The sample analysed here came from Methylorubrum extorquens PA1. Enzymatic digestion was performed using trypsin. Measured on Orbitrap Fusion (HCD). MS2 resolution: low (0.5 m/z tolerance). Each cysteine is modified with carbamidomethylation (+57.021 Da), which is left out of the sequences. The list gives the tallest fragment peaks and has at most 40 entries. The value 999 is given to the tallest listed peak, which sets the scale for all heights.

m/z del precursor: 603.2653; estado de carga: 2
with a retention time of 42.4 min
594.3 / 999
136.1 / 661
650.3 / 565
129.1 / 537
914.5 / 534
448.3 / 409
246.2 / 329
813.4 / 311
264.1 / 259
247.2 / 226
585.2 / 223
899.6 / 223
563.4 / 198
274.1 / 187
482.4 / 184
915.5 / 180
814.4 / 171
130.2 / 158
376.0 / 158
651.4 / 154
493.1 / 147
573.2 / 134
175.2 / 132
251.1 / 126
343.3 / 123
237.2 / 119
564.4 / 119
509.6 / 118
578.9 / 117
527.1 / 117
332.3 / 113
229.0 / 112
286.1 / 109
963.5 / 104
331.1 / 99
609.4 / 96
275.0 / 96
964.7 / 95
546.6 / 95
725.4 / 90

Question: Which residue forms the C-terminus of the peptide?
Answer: Residue: arginine (R).

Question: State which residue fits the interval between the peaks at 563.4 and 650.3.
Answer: Here the gap is 86.9, a match for serine (S) with its residue mass of 87.0.

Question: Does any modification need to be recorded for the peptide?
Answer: No, none to report.

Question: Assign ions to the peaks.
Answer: imm. Y at 136.1; y1 at 175.2; a2 at 264.1; b2-H2O at 274.1; y3 at 448.3; y4 at 563.4; p-H2O++ at 594.3; y5 at 650.3; y5 isotope at 651.4; y6 at 813.4; y6 isotope at 814.4; y7 at 914.5; y7 isotope at 915.5

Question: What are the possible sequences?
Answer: QYTYSDWSR [99%]

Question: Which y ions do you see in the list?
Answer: y1, y3, y4, y5, y6 and y7.

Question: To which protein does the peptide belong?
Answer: Outer membrane protein assembly factor BamD (bamD, A0A2N9AQJ1), residues 77 to 85.